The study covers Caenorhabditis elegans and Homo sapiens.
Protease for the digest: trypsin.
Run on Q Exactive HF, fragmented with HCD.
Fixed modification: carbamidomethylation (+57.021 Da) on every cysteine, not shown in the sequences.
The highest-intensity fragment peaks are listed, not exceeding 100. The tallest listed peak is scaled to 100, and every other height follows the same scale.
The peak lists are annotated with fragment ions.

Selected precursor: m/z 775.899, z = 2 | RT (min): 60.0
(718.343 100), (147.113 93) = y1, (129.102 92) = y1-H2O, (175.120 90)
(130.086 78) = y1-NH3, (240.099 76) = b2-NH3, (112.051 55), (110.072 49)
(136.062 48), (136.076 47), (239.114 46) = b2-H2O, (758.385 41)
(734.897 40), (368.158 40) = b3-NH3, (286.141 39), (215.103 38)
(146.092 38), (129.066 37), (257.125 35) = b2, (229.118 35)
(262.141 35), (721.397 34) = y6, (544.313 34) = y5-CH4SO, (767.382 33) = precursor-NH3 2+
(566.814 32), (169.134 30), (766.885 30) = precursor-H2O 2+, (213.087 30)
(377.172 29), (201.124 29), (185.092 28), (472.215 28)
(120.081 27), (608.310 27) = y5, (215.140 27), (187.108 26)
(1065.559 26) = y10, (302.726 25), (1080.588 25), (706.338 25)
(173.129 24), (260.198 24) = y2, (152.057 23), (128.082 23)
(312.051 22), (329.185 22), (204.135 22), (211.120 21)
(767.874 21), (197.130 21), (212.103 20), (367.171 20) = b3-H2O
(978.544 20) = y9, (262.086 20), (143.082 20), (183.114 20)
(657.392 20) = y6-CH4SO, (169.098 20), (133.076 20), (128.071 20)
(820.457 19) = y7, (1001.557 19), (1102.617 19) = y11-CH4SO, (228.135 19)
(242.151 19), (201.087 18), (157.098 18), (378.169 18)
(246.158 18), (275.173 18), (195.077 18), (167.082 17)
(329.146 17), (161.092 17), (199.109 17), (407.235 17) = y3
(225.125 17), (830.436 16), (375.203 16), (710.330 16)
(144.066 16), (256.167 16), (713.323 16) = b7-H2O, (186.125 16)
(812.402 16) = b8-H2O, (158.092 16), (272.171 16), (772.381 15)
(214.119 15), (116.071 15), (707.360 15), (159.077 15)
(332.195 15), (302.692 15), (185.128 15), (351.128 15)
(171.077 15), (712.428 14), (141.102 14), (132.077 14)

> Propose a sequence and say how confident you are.
QQQTSGTVLSNM[Oxidation]IK
Reliability: 99%
Apparently also in the isolation window: AREDHIGAVLDEAR (2+, m/z 776.40): 175.120 is y1; 246.158 is y2; 375.203 is y3; 472.215 is b4; 830.436 is y8; 1080.588 is y10